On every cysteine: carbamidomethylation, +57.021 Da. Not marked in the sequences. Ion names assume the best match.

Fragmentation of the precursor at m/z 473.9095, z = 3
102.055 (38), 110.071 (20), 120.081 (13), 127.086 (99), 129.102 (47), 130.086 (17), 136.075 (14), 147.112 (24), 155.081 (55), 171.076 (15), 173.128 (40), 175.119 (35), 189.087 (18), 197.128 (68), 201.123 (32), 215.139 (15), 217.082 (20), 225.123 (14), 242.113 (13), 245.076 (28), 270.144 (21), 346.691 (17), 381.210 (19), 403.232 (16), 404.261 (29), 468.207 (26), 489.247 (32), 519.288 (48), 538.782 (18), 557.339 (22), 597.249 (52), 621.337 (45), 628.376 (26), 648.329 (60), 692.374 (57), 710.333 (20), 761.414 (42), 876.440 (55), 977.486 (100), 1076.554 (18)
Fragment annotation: 147.112 (y(1)), 621.337 (y(5)), 692.374 (y(6)), 346.691 (y(6) 2+), 403.232 (y(7) 2+), 129.102 (y(1)-H2O), 130.086 (y(1)-NH3), 557.339 (y(5)-CH4SO), 628.376 (y(6)-CH4SO), 225.123 (b(2)-NH3), 468.207 (b(4)-H2O), 597.249 (b(5)-H2O), 710.333 (b(6)-H2O), 102.055 (Imm-E)
Interpretation: QLEDELAAM(+15.99)QKK
Probability: 0.90
Mass error: -0.6 ppm | Cleavages seen: 4 of 11 | Source protein: Tropomyosin alpha-3 chain (TPM3, P06753) | Location: 39-50 | Precursor neutral mass: 1418.707 Da
Probable second peptide in the scan: GPSTVTDLEDTKR (3+, m/z 473.58): 155.081 (b(2)), 175.119 (y(1)), 242.113 (b(3)), 404.261 (y(3)), 519.288 (y(4)), 648.329 (y(5)), 761.414 (y(6)), 876.440 (y(7)), 977.486 (y(8)), 1076.554 (y(9))

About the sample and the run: Sampled organism(s): Homo sapiens. Experimental condition: material: right atrium biopsy; clinical group: mitral valve regurgitation; fraction: 12. Proteolytic enzyme: trypsin. The measurements used Q Exactive as the mass spectrometer and HCD for fragmentation.